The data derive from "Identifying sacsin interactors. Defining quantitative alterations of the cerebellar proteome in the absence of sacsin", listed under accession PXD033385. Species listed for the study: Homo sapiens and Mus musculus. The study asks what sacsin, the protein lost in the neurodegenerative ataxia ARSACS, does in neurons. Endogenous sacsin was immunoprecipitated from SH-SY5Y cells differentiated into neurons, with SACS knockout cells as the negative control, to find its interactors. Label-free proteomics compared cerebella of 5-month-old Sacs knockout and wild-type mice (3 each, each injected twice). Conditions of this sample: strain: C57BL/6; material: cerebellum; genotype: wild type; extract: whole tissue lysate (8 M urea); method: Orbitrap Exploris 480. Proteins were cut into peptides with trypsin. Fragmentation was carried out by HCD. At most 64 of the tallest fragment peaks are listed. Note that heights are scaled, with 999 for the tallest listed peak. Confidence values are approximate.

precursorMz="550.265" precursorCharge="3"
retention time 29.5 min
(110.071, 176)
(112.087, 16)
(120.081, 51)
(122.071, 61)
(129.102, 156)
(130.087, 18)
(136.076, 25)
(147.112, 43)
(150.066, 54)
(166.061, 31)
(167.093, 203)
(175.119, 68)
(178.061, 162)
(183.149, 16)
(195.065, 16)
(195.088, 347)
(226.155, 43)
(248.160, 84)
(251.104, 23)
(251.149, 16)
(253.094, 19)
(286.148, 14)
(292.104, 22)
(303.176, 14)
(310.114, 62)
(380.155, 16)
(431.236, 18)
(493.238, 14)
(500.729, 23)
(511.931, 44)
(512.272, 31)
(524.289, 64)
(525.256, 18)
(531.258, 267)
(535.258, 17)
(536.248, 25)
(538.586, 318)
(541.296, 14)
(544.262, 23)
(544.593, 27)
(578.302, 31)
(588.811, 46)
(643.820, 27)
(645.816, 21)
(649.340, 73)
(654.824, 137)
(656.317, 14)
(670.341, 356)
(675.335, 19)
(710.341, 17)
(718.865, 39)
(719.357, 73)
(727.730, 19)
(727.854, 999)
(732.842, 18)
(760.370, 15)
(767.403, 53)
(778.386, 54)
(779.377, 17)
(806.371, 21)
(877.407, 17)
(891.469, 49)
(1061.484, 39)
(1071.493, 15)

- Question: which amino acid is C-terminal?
  Arginine, i.e. R.

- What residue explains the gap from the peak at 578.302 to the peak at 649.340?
  gap=71.038; residue=alanine (A); residue mass=71.037

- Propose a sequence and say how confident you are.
  GHDYERLEAFQQR
How sure: near certain, 99%
Alternative assignments: none in contention

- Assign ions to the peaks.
  110.071 imm H; 112.087 imm R-NH3; 120.081 imm F; 136.076 imm Y; 167.093 a2; 175.119 y1; 195.088 b2; 253.094 int. HD; 286.148 y2-NH3; 292.104 b3-H2O; 303.176 y2; 310.114 b3; 431.236 y3; 500.729 b8²⁺; 524.289 y8²⁺; 531.258 y12³⁺; 536.248 b9²⁺; 544.262 precursor-H2O³⁺; 544.593 precursor-NH3³⁺; 578.302 y4; 588.811 y9²⁺; 649.340 y5; 670.341 y10²⁺; 727.854 y11²⁺; 760.370 y6-H2O; 778.386 y6; 891.469 y7; 1071.493 b9